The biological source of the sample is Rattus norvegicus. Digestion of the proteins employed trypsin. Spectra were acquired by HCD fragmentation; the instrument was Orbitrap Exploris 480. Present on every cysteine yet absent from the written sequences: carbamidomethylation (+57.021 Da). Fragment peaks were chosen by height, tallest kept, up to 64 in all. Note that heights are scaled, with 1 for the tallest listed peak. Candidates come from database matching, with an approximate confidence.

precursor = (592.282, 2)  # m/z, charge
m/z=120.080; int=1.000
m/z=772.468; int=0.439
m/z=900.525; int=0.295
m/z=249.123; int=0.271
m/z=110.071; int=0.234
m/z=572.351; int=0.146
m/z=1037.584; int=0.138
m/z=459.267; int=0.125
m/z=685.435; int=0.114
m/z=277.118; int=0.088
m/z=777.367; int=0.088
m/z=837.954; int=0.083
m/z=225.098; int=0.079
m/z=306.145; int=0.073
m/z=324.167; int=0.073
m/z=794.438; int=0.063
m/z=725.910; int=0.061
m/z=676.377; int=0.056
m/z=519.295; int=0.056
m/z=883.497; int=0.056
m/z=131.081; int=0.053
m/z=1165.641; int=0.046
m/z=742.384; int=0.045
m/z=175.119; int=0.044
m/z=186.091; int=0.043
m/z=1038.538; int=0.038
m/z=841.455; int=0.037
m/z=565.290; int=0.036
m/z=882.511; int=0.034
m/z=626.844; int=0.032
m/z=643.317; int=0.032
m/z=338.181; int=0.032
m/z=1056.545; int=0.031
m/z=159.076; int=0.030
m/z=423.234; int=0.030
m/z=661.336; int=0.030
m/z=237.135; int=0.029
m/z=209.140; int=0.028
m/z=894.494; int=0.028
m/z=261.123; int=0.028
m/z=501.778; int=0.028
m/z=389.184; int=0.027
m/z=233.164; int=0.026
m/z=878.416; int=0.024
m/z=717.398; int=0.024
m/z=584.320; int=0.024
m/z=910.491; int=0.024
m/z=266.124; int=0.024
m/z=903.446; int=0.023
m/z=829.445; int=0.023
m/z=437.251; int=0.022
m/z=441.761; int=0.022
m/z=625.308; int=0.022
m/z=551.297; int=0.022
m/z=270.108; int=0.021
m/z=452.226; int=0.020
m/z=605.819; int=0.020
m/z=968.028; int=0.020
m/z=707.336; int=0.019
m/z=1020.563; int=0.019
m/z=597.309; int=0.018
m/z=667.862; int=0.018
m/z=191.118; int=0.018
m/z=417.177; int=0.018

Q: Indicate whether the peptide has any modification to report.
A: No, there is none to report.

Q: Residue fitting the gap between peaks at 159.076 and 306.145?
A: Here the gap is 147.069, a match for phenylalanine (F) with its residue mass of 147.068.

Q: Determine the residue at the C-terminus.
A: Arginine, i.e. R.

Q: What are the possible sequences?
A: SAFTPDGWFR
Posterior probability: 95%
Other candidates: none found

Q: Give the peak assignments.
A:
175.119  y1
565.290  y4
777.367  y6
389.184  y6++
878.416  y7
159.076  b2
306.145  b3
131.081  a2
270.108  internal PDG
120.080  Imm-F
Likely co-fragmented peptide: FESAFLSHVVSQHQSLLGNIR (4+, m/z 593.06): b2 277.118, y4 459.267, y5 572.351, y6 685.435, y7 772.468, y8 900.525, y9 1037.584, y10 1165.641